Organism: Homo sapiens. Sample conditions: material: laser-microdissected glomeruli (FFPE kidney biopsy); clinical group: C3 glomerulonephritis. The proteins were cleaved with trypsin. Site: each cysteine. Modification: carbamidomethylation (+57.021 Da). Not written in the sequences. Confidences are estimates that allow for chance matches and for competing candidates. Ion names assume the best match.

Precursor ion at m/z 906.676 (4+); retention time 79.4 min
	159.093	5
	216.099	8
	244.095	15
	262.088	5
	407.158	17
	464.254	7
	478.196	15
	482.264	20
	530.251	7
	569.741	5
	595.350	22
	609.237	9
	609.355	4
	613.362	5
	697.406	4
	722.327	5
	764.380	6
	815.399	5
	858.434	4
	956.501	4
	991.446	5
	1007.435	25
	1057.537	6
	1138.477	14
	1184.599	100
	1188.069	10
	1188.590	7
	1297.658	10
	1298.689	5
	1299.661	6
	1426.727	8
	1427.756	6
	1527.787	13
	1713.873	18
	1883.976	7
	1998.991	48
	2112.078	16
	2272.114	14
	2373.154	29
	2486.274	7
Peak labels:
m/z 1184.599: y10
m/z 1998.991: y17
m/z 2373.154: y20
m/z 1007.435: b9
m/z 1713.873: y14
m/z 407.158: b3
m/z 2112.078: y18
m/z 478.196: b4
m/z 244.095: b2
m/z 2272.114: y19
m/z 1138.477: b10
m/z 1527.787: y13
m/z 609.237: b5
m/z 1426.727: y12
m/z 216.099: a2
m/z 1883.976: y16
m/z 2486.274: y21
m/z 722.327: b6
m/z 262.088: internal-TC
m/z 159.093: W immonium
m/z 956.501: y8
m/z 697.406: y6
Hits: {"NEYAMIGNNMITCIN(deam)GIWTELPMCVATHQLK": "probable"}
Molecular formula: C156H247N41O48S5; Monoisotopic mass: 3622.6751 Da; Share of listed intensity explained: 73%; Species: Homo sapiens; Observed mass: 3622.675 Da; Stretches of unproven order: N1-E2, G7-N9, G16-I17, E20-L21, P22-M23, C24-V25, A26-K31